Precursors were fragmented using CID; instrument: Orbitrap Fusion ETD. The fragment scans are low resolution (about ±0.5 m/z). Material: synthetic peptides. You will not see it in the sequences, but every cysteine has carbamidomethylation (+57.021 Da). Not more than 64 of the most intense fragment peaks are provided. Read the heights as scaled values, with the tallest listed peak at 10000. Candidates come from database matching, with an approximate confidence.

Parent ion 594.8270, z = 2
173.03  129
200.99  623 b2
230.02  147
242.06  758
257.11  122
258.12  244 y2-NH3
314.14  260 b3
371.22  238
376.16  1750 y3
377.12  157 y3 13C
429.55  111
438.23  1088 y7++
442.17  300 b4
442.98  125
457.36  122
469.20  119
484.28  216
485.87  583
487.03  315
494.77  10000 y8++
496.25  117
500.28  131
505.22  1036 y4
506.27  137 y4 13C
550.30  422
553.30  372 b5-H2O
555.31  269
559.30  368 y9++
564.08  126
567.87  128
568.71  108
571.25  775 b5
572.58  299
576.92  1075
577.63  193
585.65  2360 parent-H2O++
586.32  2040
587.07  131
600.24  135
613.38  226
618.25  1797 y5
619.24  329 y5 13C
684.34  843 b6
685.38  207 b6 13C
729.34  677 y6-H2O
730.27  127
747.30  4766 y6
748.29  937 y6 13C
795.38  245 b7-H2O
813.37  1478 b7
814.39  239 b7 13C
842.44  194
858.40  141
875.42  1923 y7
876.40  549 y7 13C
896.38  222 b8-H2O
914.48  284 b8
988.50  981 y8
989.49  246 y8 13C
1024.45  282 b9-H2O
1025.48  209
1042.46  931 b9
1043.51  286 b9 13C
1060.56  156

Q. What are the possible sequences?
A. AELKEIETQK
Confidence: 0.99

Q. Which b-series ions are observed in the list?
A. b2, b3, b4, b5, b6, b7, b8 and b9.

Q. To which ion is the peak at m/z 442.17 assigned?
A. m/z 442.17 corresponds to b4, i.e. the first 4 residues (AELK), charge 1+.

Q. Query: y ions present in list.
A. y3, y4, y5, y6, y7, y8 and y9.